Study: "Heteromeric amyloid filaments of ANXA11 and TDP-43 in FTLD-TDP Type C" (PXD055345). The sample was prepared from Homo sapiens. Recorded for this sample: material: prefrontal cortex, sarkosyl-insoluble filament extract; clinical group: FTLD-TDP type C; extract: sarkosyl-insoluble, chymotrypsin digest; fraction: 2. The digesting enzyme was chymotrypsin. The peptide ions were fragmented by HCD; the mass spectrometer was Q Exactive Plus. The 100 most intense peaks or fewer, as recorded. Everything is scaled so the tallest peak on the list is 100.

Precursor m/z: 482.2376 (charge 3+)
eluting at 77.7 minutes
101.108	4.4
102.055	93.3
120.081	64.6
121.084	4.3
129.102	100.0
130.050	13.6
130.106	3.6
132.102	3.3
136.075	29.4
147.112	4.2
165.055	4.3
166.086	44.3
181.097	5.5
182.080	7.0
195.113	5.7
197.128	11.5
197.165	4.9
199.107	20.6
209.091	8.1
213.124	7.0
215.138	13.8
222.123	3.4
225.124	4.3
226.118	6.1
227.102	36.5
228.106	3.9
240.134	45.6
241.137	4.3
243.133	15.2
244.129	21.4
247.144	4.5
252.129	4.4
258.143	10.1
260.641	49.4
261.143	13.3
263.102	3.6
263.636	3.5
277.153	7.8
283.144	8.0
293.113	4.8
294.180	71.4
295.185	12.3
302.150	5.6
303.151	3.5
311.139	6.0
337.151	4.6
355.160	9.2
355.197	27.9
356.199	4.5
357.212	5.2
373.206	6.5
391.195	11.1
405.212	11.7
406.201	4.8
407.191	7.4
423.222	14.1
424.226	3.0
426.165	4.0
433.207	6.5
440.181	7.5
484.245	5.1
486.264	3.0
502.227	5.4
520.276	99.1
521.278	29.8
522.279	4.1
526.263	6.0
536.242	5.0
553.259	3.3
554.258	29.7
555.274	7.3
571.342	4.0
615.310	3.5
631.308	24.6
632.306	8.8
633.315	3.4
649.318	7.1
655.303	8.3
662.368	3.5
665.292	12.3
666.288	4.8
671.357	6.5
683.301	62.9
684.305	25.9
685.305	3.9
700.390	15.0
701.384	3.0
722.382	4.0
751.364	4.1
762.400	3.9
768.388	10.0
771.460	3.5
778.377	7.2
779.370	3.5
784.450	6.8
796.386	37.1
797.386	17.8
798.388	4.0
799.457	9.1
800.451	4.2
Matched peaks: 166.086 is y1; 294.180 is y2; 423.222 is y3; 520.276 is y4; 260.641 is y4++; 649.318 is y5; 762.400 is y6; 244.129 is b2; 391.195 is b3; 554.258 is b4; 683.301 is b5; 796.386 is b6; 277.153 is y2-NH3; 405.212 is y3-H2O; 406.201 is y3-NH3; 252.129 is y4-NH3++; 631.308 is y5-H2O; 226.118 is b2-H2O; 227.102 is b2-NH3; 665.292 is b5-H2O; 778.377 is b6-H2O; 101.108 is a1; 526.263 is a4; 655.303 is a5; 768.388 is a6; 215.138 is int(EL-CO); 225.124 is int(EL-H2O); 240.134 is int(EK-H2O); 243.133 is int(EL); 258.143 is int(EK); 263.102 is int(DF); 283.144 is int(FY-CO); 293.113 is int(YE); 311.139 is int(FY); 355.197 is int(PEK); 426.165 is int(DFY); 440.181 is int(FYE); 102.055 is immonium E; 120.081 is immonium F; 136.075 is immonium Y; 121.084 is immonium F 13C; 228.106 is b2-NH3 13C; 241.137 is int(EK-H2O) 13C; 261.143 is y4++ 13C; 295.185 is y2 13C; 356.199 is int(PEK) 13C; 424.226 is y3 13C; 521.278 is y4 13C; 522.279 is y4 13C2; 632.306 is y5-H2O 13C; 633.315 is y5-H2O 13C2; 684.305 is b5 13C; 685.305 is b5 13C2; 797.386 is b6 13C; 798.388 is b6 13C2
Interpretation: KDFYELEPEKF
How sure: 99%
PTMs: none
Monoisotopic mass: 1443.6922 Da
Protein's organism: Homo sapiens
Neutral mass: 1443.691 Da
Residues the ladder does not order: K1-D2